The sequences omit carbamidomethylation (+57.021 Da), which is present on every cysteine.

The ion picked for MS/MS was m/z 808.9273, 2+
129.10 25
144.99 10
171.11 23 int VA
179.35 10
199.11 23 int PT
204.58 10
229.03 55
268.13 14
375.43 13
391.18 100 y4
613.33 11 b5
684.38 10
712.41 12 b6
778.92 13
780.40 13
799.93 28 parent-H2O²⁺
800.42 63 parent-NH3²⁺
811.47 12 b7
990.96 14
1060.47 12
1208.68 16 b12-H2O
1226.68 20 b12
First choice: KQQEVVVAGSSLPTSS (fairly high)
Calculated monoisotopic mass: 1615.8417 Da; Bond coverage: 4 of 15; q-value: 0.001; Species: Homo sapiens; Precursor neutral mass: 1615.840 Da; Stretches of unproven order: K1-V5, A8-L12, P13-S16

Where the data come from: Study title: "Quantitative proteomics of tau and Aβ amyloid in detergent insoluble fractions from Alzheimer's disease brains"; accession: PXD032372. Sample source (organism): Homo sapiens. Sample conditions: material: frontal cortex; clinical group: Alzheimer's disease. Enzymatic digestion was performed using Lys-N. Setup: Orbitrap Eclipse, HCD.